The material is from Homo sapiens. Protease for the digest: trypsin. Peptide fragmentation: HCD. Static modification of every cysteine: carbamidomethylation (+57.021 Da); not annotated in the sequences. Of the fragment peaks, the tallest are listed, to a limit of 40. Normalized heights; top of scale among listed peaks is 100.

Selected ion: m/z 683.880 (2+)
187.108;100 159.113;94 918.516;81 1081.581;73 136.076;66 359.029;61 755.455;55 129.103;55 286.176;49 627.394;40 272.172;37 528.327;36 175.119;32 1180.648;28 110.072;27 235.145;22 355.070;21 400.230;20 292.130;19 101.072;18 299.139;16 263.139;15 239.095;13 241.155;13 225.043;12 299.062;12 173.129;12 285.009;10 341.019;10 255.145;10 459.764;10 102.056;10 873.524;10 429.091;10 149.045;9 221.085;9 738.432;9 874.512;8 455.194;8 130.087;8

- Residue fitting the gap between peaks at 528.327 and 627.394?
  Between the peaks lies a gap of 99.067, matching valine (V), for which the residue mass is 99.068.

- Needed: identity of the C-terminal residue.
  Arginine, written R.

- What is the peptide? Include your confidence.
  1. SVVYYQVKQPR: 0.99

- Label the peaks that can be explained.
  {"175.119": "y1", "272.172": "y2", "400.230": "y3", "528.327": "y4", "627.394": "y5", "755.455": "y6", "918.516": "y7", "459.764": "y7++", "1081.581": "y8", "1180.648": "y9", "187.108": "b2", "286.176": "b3", "255.145": "y2-NH3", "738.432": "y6-NH3", "159.113": "a2", "235.145": "int. VY-CO", "263.139": "int. VY", "292.130": "int. YQ", "455.194": "int. YYQ", "101.072": "imm(Q)", "136.076": "imm(Y)"}

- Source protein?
  Dedicator of cytokinesis protein 2 (DOCK2, Q92608), residues 478 to 488.

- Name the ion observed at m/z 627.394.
  The peak at m/z 627.394 belongs to y5, i.e. the last 5 residues (VKQPR), charge 1+.

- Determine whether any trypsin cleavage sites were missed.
  Total missed: 1 (after K8).

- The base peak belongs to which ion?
  The peak at m/z 187.108 comes from b2, that is, the first 2 residues (SV), charge 1+.